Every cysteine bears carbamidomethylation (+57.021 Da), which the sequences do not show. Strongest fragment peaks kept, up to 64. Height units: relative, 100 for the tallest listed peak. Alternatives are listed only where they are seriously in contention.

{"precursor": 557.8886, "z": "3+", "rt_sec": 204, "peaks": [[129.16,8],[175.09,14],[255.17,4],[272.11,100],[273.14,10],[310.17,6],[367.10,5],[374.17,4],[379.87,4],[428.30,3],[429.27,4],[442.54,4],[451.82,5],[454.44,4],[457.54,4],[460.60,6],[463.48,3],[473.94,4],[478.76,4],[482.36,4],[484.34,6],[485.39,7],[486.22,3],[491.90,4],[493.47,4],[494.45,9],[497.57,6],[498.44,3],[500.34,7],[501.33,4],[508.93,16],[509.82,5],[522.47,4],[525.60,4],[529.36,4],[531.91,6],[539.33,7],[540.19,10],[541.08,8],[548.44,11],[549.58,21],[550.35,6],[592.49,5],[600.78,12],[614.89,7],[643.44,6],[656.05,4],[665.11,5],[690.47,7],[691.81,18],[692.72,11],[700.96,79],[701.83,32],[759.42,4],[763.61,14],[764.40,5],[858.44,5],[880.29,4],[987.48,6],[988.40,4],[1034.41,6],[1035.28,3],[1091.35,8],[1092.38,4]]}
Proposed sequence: GCRPCQCN(deam)GHGDPR (95%)
Chemical formula: C62H98N26O23S3 | Calculated mass: 1670.6460 Da | Precursor error: -1.2 ppm | Cleavages seen: 8 of 13 | Protein: Multiple epidermal growth factor-like domains protein 8 (MEGF8, Q7Z7M0) | Position in protein: 1207-1220 | Order taken from the database: G1-R3, P4-Q6, C7-N8
Identified fragments:
175.09 → y1
255.17 → y2-NH3
272.11 → y2
374.17 → b3
508.93 → b8-H2O 2+
614.89 → b10 2+
643.44 → b11 2+
691.81 → b12-H2O 2+
700.96 → b12 2+
759.42 → b6
1034.41 → b8
1035.28 → b8 M+1
1091.35 → b9
1092.38 → b9 M+1

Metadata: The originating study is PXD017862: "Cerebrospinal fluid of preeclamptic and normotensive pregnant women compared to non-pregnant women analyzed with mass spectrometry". Taxon: Homo sapiens. CSF (1 mL) taken before anesthetic administration, centrifuged within one hour, stored at -80 °C; label-free LC-MS/MS on an Orbitrap Fusion Lumos. Sample details: material: cerebrospinal fluid; clinical group: non-pregnant. Proteolytic enzyme: trypsin. The instrument was Orbitrap Fusion Lumos, and the fragmentation method was HCD. MS2 resolution: low (0.5 m/z tolerance).